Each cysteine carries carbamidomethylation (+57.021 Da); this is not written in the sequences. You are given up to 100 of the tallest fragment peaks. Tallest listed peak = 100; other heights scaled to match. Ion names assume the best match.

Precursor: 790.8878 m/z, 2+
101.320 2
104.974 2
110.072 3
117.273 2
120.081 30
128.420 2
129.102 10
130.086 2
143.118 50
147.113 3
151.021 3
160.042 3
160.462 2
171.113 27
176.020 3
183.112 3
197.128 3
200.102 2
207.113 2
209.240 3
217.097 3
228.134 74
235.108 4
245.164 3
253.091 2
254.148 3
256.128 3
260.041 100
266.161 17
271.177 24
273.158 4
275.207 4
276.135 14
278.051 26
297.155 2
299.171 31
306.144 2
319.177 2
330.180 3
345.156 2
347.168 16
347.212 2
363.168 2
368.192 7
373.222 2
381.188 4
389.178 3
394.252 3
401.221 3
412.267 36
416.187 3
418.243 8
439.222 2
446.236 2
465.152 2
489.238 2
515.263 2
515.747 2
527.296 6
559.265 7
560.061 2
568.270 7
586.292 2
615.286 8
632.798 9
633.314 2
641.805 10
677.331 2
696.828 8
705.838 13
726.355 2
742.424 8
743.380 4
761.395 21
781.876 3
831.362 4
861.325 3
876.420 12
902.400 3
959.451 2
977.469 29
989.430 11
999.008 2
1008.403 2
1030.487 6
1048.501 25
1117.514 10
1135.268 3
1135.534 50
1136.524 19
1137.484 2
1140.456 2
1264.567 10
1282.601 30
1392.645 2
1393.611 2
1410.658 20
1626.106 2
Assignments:
147.113,y1+ +K
275.207,y2+ +K
412.267,y3+ +H
527.296,y4+ +D
761.395,y6+ +SF
876.420,y7+ +D
977.469,y8+ +T
489.238,y8++
1048.501,y9+ +A
1135.534,y10+ +S
568.270,y10++
1282.601,y11+ +F
641.805,y11++
677.331,y12++ +A
1410.658,y13+ +G
705.838,y13++
171.113,b2+ +AV
228.134,b3+ +G
299.171,b4+ +A
446.236,b5+ +F
129.102,y1-H2O+
130.086,y1-NH3+
394.252,y3-H2O+
743.380,y6-H2O+
959.451,y8-H2O+
1030.487,y9-H2O+
515.747,y9-H2O++
1117.514,y10-H2O+
559.265,y10-H2O++
632.798,y11-H2O++
1392.645,y13-H2O+
696.828,y13-H2O++
515.263,b6-H2O+
586.292,b7-H2O+
143.118,a2+
271.177,a4+
418.243,a5+
781.876,parent-H2O++
207.113,internal FS-CO
217.097,internal FS-H2O
235.108,internal FS
253.091,internal DH
266.161,internal HK
276.135,internal GAF
306.144,internal AFS
363.168,internal GAFS
381.188,internal DHK
110.072,immonium H
120.081,immonium F
Peptide call: AVGAFSATDSFDHKK, probability 99%
Modifications: none; Elemental formula: C70H105N19O23; Monoisotopic mass: 1579.7631 Da; Precursor error: -1.3 ppm; Explained intensity: 68%; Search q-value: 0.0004; From protein: Parvalbumin alpha (PVALB, P20472); Location: 15-29; Species: Homo sapiens; Stretches of unproven order: A1-V2, S10-F11

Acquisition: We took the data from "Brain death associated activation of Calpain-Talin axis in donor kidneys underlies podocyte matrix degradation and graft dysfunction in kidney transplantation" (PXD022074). In terms of species, the sample is from Homo sapiens. Protease used: trypsin. Run on Q Exactive HF.